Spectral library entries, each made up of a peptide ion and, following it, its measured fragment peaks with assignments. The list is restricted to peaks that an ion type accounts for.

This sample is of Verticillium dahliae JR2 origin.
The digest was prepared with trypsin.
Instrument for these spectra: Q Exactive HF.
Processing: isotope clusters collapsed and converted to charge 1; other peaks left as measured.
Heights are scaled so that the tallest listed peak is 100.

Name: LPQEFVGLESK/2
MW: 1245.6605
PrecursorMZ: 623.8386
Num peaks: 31
86.097 38 imm L/I
101.071 14 imm Q
102.055 5 imm E
120.081 22 imm F
129.102 27 y1-H2O
130.086 8 y1-NH3
147.113 18 y1
183.150 23 a2
198.123 9 PQ-CO internal
211.144 15 b2
216.133 7 y2-H2O
226.119 38 PQ internal
234.145 38 y2
304.167 2 FVG internal
339.202 2 b3
345.175 9 y3-H2O
355.161 16 PQE internal
363.188 8 y3
468.242 3 b4
502.229 8 PQEF internal
533.294 35 y5
601.297 6 PQEFV internal
632.359 17 y6
771.397 6 b7
779.432 22 y7
908.474 44 y8
1018.519 19 y9-H2O
1019.505 20 y9-NH3
1036.531 19 y9
1116.562 24 y10-NH3
1133.584 100 y10
Assignment confidence: near certain

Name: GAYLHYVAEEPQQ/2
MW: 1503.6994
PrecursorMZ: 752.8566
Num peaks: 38
110.072 11 imm H
129.066 3 b2
130.050 32 y1-NH3
136.076 10 imm Y
147.076 44 y1
171.113 2 VA internal
198.124 12 PQ-CO internal
201.088 4 AE internal
226.119 100 PQ internal
251.150 3 LH internal
257.124 22 y2-H2O
258.108 29 y2-NH3
275.135 16 y2
292.129 10 b3
301.129 7 HY internal
330.130 2 AEE internal
354.177 5 y3-H2O
355.161 54 y3-NH3
372.188 100 y3
400.198 7 HYV internal
405.214 2 b4
414.213 7 YLH internal
471.235 4 HYVA internal
501.228 3 y4
514.278 16 a5
542.272 34 b5
577.273 2 YLHY internal
677.343 17 a6
701.314 3 y6
705.336 58 b6
776.407 13 a7
804.404 52 b7
847.446 3 a8
875.441 32 b8
1004.484 38 b9
1105.532 5 a10
1133.526 55 b10
1358.630 6 b12
Assignment confidence: near certain